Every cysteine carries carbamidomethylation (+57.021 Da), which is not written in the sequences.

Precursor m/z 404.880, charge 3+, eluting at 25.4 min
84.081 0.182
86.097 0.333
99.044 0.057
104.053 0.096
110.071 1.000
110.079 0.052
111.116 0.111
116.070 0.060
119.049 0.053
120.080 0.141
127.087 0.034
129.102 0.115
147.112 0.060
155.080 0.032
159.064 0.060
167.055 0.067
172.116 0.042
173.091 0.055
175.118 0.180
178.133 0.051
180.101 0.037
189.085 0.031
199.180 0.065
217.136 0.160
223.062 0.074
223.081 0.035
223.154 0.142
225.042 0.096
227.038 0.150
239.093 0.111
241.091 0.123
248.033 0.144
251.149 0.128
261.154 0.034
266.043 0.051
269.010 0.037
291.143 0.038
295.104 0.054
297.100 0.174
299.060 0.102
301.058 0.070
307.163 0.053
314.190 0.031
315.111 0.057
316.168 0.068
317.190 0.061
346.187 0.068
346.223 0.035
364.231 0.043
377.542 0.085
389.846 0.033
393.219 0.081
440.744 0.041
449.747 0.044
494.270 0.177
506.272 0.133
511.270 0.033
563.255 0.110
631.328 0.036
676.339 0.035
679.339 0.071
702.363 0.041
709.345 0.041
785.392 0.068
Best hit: HLLM(ox)AHTAFR
Confidence: 99%
Alternatives: none in contention
PTMs: oxidation on M4
Molecular formula: C54H85N17O13S
Calculated monoisotopic mass: 1211.6233 Da
Share of listed intensity explained: 44%
Bond coverage: 7 of 9
Source protein: Bifunctional uridylyltransferase/uridylyl-removing enzyme (glnD, A0A0K2GAR8)
Organism: Nitrospira moscoviensis
Observed mass: 1211.618 Da
Order not fixed by the main ion series: H1-L2, A8-F9
Peak identities:
84.081 0.182 "none"
86.097 0.333 "Imm-L/I"
99.044 0.057 "none"
104.053 0.096 "Imm-M"
110.071 1.000 "Imm-H"
110.079 0.052 "none"
111.116 0.111 "none"
116.070 0.060 "none"
119.049 0.053 "none"
120.080 0.141 "Imm-F"
127.087 0.034 "none"
129.102 0.115 "none"
147.112 0.060 "none"
155.080 0.032 "internal TA-H2O"
159.064 0.060 "none"
167.055 0.067 "none"
172.116 0.042 "none"
173.091 0.055 "internal TA"
175.118 0.180 "y1"
178.133 0.051 "none"
180.101 0.037 "none"
189.085 0.031 "none"
199.180 0.065 "none"
217.136 0.160 "none"
223.062 0.074 "none"
223.081 0.035 "none"
223.154 0.142 "a2"
225.042 0.096 "none"
227.038 0.150 "none"
239.093 0.111 "none"
241.091 0.123 "none"
248.033 0.144 "none"
251.149 0.128 "b2"
261.154 0.034 "none"
266.043 0.051 "none"
269.010 0.037 "none"
291.143 0.038 "none"
295.104 0.054 "none"
297.100 0.174 "none"
299.060 0.102 "none"
301.058 0.070 "none"
307.163 0.053 "y5-H2O++"
314.190 0.031 "none"
315.111 0.057 "none"
316.168 0.068 "y5++"
317.190 0.061 "none"
346.187 0.068 "none"
346.223 0.035 "b3-H2O"
364.231 0.043 "b3"
377.542 0.085 "none"
389.846 0.033 "none"
393.219 0.081 "y3"
440.744 0.041 "none"
449.747 0.044 "none"
494.270 0.177 "y4"
506.272 0.133 "none"
511.270 0.033 "b4"
563.255 0.110 "none"
631.328 0.036 "y5"
676.339 0.035 "none"
679.339 0.071 "none"
702.363 0.041 "y6"
709.345 0.041 "none"
785.392 0.068 "none"

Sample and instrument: The sample under study is from Nitrospira moscoviensis. Conditions of this sample: run type: fraction series; strain: M-1; genome: NZ_CP011801.1; material: cells; medium: NOB mineral salts medium with nitrite; setting: membrane bioreactor, steady state; extract: soluble protein fraction, high pH reversed-phase fractionated; fraction: high pH fraction 8. Enzymatic digestion was performed using trypsin. The peptides were measured on Q Exactive.